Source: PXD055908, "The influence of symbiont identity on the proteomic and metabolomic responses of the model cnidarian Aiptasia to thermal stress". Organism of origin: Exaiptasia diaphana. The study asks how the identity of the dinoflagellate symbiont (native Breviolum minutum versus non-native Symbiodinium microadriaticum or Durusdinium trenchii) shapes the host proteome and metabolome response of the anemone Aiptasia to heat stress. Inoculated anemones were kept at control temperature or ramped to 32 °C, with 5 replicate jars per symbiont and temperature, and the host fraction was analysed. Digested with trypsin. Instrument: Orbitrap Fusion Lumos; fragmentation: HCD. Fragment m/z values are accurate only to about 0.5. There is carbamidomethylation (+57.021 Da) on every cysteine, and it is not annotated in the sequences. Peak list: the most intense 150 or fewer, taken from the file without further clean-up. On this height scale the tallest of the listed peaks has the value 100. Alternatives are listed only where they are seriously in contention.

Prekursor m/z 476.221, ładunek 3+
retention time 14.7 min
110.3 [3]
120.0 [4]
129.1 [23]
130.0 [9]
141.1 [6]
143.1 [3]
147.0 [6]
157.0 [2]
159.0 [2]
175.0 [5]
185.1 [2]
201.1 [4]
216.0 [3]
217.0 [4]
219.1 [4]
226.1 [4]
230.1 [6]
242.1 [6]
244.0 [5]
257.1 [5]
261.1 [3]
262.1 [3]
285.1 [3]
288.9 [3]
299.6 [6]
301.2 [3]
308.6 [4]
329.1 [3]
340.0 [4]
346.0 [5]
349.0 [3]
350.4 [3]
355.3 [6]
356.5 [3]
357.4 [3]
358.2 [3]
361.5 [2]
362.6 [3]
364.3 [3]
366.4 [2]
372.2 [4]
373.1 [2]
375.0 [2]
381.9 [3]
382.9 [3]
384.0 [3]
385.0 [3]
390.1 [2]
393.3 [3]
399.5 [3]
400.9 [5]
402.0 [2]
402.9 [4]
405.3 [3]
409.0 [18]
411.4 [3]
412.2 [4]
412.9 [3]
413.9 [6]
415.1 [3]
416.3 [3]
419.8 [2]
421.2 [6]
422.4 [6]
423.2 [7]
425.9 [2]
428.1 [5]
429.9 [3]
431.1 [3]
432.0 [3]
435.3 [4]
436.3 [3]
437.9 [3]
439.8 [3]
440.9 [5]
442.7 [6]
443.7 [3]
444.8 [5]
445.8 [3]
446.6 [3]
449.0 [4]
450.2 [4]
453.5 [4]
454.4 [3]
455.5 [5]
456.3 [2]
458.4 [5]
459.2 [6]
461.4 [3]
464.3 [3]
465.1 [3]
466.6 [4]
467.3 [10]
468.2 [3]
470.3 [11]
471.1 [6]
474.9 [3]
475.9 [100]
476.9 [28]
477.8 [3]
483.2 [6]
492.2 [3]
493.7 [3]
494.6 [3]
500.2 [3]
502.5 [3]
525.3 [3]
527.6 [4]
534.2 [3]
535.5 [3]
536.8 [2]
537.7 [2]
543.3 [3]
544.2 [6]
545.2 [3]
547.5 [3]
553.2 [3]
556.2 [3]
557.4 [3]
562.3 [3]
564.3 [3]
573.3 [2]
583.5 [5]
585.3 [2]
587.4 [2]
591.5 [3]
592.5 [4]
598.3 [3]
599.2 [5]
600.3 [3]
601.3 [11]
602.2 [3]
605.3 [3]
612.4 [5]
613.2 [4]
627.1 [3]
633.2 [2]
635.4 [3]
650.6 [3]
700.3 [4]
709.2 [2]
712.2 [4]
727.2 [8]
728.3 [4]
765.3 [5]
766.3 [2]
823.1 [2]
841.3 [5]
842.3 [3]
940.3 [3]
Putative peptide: TTHFVEGGDHGNR, probability 99%
Elemental formula: C59H87N21O21; Matched intensity: 7%; Bonds covered: 5 of 12; Source protein: Large ribosomal subunit protein uL30 (A0A913YHM2); Protein positions: 156-168; Protein's organism: Exaiptasia diaphana; Residues the ladder does not order: H3-V5, E6-G8, G11-R13
Labelled peaks:
m/z 409.0: y11^3
m/z 470.3: precursor-H2O^3
m/z 483.2: y4
m/z 346.0: y3
m/z 841.3: y8
m/z 120.0: imm. F
m/z 842.3: y8 M+1
m/z 598.3: y5